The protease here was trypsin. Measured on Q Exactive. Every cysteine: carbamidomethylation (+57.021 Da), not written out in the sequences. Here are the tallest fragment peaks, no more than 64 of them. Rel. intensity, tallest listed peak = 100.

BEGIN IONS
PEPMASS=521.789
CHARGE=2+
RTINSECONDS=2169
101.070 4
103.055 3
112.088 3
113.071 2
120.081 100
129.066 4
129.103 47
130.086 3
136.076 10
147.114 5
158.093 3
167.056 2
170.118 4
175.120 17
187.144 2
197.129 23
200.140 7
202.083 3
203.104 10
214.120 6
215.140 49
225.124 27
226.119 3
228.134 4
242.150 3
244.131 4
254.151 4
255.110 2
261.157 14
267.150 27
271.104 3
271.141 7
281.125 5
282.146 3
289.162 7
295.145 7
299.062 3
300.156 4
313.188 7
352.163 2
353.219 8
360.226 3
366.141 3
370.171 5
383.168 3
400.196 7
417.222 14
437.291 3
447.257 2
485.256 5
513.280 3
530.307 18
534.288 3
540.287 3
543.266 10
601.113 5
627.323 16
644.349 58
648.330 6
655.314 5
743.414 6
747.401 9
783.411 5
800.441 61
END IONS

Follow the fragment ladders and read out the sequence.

The precursor, m/z 521.789 with charge state 2+, has neutral mass 1041.563 Da.

y-ion series, C-terminus onward, starting at 19.018 (water plus a proton):
y1 175.120: +156.102 = R
y2 289.162: +114.042 = N
y3 417.222: +128.060 = Q
y4 530.307: +113.085 = L/I
y5 644.349: +114.042 = N
y6 743.414: +99.065 = V
y7 800.441: +57.027 = G
Going from the last y ion to the whole peptide (MH+): 242.13 = a gap that fits E + L/I, or K + N (order open)

Partial sequence: [242.13 Da]GVNLQNR. I and L are not distinguished.

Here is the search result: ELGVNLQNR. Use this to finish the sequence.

EL weighs 242.127, for the gap of 242.13.
Its calculated mass is 1041.557 Da, and the precursor gives 1041.563.

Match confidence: very strong
Peaks accounted for: 101.070 [immonium Q], 112.088 [immonium R-NH3], 158.093 [y1-NH3], 175.120 [y1], 200.140 [internal NL-CO], 214.120 [internal VN], 215.140 [a2], 225.124 [b2-H2O], 228.134 [internal NL], 242.150 [internal LQ], 271.141 [internal GVN], 282.146 [b3-H2O], 289.162 [y2], 300.156 [b3], 400.196 [y3-NH3], 417.222 [y3], 530.307 [y4], 627.323 [y5-NH3], 644.349 [y5], 743.414 [y6], 783.411 [y7-NH3], 800.441 [y7]
Another precursor seems to contribute: FFVNSSVNK (2+, m/z 521.27): 147.114 [y1], 261.157 [y2], 295.145 [b2], 360.226 [y3], 447.257 [y4], 534.288 [y5], 648.330 [y6], 747.401 [y7]